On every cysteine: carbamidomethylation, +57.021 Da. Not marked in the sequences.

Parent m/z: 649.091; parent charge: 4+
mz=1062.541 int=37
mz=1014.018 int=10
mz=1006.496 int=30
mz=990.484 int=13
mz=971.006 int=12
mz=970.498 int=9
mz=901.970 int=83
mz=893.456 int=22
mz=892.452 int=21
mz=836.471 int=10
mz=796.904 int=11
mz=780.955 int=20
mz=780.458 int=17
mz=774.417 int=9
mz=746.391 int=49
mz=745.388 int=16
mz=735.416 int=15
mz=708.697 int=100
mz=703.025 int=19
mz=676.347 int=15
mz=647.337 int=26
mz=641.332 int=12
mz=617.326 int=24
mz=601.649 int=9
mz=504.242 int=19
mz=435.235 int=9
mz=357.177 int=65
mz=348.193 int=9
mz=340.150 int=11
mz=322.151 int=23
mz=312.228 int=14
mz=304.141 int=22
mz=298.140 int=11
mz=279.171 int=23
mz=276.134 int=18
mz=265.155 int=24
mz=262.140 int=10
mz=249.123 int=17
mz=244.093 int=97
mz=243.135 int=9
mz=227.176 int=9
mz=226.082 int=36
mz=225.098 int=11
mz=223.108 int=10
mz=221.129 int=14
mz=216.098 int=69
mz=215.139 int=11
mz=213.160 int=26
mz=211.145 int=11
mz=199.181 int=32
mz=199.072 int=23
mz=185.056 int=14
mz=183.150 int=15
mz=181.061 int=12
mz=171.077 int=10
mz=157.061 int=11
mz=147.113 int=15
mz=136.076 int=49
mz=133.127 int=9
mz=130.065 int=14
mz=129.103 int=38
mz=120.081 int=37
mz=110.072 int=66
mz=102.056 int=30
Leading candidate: NELLPSHPLELSEKNFQLNQDK, probability 0.99
Modified residues: none; Elemental formula: C114H181N31O38; Explained intensity: 74%; Organism: Homo sapiens; Measured neutral mass: 2592.335 Da
Fragment annotation:
102.06  Imm-E
110.07  Imm-H
120.08  Imm-F
129.10  y1-H2O
147.11  y1
183.15  internal-LP-CO
199.18  internal-LL-CO
211.15  internal-LP
215.14  internal-EL-CO
216.10  a2
225.10  internal-SH
226.08  b2-H2O
227.18  internal-LL
243.14  internal-EL
244.09  b2
262.14  y2
276.13  internal-FQ
304.14  internal-PSH-H2O
322.15  internal-PSH
340.15  b3-NH3
357.18  b3
435.24  internal-LPSH
504.24  y4
601.65  y15(3+)
617.33  y5
647.34  y16(3+)
676.35  y17(3+)
708.70  y18(3+)
745.39  y6
746.39  y19(3+)
796.90  y13(2+)
892.45  y7
893.46  y15-NH3(2+)
901.97  y15(2+)
970.50  y16(2+)
971.01  y16(2+) iso1
1006.50  y8
1014.02  y17(2+)
1062.54  y18(2+)

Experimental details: Sample from Homo sapiens. Peptides were produced with trypsin as the protease. Spectra were acquired by HCD fragmentation.